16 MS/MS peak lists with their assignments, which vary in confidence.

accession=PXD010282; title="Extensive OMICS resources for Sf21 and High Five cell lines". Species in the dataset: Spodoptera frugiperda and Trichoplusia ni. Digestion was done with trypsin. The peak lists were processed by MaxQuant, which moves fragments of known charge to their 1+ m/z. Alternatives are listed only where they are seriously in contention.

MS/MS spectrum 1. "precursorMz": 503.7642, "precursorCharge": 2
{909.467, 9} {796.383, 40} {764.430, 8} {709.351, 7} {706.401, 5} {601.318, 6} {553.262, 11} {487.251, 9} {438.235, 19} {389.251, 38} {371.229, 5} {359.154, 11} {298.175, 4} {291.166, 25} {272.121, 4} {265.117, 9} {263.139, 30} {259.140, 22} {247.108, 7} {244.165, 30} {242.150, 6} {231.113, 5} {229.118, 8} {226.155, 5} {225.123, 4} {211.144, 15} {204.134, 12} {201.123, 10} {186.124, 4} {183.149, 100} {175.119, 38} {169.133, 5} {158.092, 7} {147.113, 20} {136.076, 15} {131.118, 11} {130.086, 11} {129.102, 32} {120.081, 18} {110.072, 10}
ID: no peptide assigned

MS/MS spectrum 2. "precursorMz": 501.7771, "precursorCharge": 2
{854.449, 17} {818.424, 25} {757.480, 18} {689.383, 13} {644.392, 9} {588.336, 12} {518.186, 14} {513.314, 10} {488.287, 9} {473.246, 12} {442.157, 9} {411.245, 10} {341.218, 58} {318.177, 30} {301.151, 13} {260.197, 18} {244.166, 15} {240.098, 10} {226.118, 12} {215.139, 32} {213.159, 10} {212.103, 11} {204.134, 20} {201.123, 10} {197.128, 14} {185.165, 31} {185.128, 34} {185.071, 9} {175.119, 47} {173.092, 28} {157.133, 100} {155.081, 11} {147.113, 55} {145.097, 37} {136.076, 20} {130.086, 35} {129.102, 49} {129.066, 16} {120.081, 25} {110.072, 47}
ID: ALEDSQVIK, 80%
Ions assigned:
ion	m/z
y1-H2O	129.102
y1-NH3	130.086
y1	147.113
a2	157.133
b2	185.128
y4 2+	244.166
y2	260.197
internal-QVI	341.218
y6	689.383
y7	818.424

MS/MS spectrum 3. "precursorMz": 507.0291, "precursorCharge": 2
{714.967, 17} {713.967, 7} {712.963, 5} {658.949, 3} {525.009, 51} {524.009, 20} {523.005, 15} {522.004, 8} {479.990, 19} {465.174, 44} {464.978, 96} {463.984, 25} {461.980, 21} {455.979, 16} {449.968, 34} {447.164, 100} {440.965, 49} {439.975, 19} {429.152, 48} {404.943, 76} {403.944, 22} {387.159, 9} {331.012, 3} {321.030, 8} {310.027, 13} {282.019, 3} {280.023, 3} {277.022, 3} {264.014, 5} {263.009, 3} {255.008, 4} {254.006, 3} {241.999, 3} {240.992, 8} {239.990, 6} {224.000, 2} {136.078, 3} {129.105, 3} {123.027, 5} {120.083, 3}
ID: no reliable match

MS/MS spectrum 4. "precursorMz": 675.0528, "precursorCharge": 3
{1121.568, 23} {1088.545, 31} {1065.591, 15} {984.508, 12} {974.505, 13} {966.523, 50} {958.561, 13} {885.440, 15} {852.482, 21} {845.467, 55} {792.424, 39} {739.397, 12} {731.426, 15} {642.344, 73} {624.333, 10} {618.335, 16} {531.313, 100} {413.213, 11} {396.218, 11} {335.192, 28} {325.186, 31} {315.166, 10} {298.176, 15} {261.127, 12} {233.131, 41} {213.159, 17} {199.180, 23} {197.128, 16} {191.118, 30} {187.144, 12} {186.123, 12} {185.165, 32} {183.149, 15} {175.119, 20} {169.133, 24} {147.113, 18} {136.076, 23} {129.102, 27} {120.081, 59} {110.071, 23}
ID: KPETSVPINVINSIPVTSK, 99%
Ions assigned:
ion	m/z
y1-H2O	129.102
y1	147.113
internal-VP-CO	169.133
internal-VI-CO	185.165
internal-VP	197.128
internal-VI	213.159
internal-SIP	298.176
internal-INS	315.166
internal-PIN	325.186
y3	335.192
y5	531.313
b6-H2O	624.333
b6	642.344
y7	731.426
b7	739.397
y8	845.467
b8	852.482
y9	958.561
b9	966.523
b10	1065.591

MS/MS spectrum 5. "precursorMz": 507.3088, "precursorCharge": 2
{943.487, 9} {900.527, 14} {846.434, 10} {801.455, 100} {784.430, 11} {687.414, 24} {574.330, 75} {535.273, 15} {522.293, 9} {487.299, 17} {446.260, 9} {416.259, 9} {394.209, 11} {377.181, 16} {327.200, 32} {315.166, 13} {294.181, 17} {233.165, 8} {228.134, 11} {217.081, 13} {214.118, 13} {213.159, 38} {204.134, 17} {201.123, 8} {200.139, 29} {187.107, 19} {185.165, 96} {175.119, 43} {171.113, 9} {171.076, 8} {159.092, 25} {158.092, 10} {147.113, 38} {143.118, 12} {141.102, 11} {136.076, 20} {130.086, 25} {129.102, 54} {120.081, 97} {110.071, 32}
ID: IVNISAAGIR, 90% or VINISAAGIR, 5%
Different peptides fit this precursor.
Ions assigned (first sequence):
ion	m/z
internal-GI-CO	143.118
y1-NH3	158.092
internal-GI	171.113
y1	175.119
a2	185.165
internal-NI-CO	200.139
internal-IS	201.123
b2	213.159
internal-VN	214.118
internal-NI	228.134
internal-NIS	315.166
b3	327.200
y4	416.259
y5	487.299
y6	574.330
y7	687.414
y8-NH3	784.430
y8	801.455
y9	900.527

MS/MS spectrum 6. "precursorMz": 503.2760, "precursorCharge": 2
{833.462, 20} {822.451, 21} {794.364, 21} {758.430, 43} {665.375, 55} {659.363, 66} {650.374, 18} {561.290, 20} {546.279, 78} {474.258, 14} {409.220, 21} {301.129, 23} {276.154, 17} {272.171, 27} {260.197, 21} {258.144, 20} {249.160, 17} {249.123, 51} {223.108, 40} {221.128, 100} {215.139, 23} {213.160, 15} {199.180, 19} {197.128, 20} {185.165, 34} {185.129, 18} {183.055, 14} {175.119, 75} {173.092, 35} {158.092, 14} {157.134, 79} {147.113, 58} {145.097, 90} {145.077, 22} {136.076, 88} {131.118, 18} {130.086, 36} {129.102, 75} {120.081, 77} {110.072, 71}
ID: unknown

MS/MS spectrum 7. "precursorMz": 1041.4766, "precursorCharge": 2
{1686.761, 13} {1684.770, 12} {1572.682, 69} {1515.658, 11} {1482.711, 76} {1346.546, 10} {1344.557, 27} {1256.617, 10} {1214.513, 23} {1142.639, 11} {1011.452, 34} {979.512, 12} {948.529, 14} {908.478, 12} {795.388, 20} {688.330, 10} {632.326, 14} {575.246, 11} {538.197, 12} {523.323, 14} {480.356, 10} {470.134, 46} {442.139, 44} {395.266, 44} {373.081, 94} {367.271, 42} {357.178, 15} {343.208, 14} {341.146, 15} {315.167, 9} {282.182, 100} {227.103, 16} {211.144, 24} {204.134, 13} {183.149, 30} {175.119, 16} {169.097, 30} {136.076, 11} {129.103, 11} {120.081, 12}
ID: no reliable match

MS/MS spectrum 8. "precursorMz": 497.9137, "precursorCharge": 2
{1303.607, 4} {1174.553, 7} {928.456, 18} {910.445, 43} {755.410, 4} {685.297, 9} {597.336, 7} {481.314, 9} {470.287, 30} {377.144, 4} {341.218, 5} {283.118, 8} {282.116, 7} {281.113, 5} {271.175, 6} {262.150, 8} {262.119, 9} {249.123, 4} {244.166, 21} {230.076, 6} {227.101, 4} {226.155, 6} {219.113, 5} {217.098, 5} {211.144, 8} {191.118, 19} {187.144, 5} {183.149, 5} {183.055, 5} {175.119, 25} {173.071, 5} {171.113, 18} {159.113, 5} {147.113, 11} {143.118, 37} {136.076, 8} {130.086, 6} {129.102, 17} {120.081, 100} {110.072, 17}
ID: unknown

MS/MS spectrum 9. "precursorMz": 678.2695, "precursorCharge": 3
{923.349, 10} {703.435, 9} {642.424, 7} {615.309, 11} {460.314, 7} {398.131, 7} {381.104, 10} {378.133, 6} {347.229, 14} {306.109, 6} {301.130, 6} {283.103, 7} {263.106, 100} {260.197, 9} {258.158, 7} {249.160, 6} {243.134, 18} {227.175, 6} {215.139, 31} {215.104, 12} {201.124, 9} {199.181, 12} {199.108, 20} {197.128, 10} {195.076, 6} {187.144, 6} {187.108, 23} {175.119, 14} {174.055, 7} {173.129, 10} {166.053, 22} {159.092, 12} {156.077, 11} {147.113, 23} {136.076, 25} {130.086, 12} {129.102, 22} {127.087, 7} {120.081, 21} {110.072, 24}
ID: unknown

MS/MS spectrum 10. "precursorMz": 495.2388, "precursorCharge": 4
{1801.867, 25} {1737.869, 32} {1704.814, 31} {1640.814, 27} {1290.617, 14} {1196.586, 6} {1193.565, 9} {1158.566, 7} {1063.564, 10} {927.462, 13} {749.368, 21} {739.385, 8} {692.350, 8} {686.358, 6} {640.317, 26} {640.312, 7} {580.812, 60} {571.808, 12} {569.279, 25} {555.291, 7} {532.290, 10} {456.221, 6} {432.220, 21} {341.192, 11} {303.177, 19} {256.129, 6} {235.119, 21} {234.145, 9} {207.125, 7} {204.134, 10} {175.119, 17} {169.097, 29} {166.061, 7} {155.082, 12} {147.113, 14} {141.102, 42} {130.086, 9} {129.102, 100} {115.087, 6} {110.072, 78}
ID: not identified

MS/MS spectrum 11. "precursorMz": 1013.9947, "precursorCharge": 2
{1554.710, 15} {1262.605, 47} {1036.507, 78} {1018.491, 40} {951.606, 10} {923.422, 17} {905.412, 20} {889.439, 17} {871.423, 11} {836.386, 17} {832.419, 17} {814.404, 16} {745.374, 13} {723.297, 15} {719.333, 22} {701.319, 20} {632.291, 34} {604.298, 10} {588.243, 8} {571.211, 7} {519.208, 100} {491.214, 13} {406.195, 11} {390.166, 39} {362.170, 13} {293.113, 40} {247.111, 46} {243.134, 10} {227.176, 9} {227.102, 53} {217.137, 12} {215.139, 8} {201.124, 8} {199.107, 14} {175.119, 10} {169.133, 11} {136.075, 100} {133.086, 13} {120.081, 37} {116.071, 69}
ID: unidentified

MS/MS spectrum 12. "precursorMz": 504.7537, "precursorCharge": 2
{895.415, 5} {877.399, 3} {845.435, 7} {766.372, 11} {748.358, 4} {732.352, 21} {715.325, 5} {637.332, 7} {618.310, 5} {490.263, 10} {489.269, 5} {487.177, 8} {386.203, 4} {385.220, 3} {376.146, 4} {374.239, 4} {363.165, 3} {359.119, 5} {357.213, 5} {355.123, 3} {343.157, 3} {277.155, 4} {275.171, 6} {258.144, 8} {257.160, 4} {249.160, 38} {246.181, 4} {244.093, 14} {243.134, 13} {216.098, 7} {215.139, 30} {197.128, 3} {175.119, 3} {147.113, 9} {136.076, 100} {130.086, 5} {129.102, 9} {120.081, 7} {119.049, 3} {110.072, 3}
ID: LEEFSQQK, 99%
Ions assigned:
ion	m/z
imm(F)	120.081
y1-H2O	129.102
y1-NH3	130.086
y1	147.113
a2	215.139
b2	243.134
y2-H2O	257.160
y2-NH3	258.144
y2	275.171
internal-FSQ	363.165
y3-H2O	385.220
y3-NH3	386.203
y4	490.263
y5	637.332
y6-H2O	748.358
y6	766.372
y7-H2O	877.399
y7	895.415

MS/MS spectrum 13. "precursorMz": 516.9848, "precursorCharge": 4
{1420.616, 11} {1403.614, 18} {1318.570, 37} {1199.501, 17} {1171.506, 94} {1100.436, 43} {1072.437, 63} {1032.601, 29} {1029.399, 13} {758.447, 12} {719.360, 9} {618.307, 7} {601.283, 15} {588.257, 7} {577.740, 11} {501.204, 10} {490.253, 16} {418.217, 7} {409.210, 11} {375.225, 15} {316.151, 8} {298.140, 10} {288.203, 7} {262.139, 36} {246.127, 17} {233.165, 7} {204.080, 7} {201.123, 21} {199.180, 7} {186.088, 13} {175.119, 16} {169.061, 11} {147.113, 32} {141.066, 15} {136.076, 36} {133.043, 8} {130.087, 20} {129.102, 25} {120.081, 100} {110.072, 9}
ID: unassigned

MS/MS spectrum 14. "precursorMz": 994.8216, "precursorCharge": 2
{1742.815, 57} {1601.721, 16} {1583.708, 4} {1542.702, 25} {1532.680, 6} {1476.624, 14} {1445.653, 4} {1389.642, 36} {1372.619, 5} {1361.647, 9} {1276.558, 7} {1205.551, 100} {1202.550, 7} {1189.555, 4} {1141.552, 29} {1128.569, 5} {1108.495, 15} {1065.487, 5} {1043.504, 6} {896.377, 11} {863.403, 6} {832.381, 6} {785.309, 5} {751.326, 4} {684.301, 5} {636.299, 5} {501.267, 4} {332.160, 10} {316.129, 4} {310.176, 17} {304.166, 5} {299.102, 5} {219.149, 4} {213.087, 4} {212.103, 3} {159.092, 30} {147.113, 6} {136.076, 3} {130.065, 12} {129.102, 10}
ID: not identified

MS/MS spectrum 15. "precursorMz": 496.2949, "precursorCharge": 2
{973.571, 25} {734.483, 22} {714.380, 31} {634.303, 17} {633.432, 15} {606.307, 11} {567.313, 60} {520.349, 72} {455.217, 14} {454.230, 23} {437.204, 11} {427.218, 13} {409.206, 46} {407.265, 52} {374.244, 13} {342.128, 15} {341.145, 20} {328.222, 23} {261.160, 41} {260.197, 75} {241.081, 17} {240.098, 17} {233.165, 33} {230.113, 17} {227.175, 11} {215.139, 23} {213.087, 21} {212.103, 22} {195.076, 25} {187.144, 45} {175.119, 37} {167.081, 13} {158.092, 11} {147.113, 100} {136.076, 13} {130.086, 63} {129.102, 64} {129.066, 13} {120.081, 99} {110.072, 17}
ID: QETILFLK, 99%
Ions assigned:
ion	m/z
imm(F)	120.081
y1-H2O	129.102
y1-NH3	130.086
y1	147.113
internal-TI-CO	187.144
internal-TI	215.139
internal-IL	227.175
a2	230.113
internal-LF-CO	233.165
b2-H2O	240.098
b2-NH3	241.081
y2	260.197
internal-LF	261.160
internal-TIL	328.222
b3-H2O	341.145
b3-NH3	342.128
internal-ILF	374.244
y3	407.265
b4-H2O	454.230
b4-NH3	455.217
y4	520.349
b5-H2O	567.313
y5	633.432
b6-H2O	714.380
y6	734.483

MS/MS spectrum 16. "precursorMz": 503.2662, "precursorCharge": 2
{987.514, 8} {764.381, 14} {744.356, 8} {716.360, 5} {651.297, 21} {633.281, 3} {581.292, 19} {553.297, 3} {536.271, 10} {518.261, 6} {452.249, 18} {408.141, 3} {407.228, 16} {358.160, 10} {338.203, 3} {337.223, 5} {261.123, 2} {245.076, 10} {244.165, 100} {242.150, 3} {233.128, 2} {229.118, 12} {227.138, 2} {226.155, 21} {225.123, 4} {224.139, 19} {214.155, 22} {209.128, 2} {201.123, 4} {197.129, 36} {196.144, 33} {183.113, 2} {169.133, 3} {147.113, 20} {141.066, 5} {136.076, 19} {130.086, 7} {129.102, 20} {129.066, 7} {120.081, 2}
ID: unassigned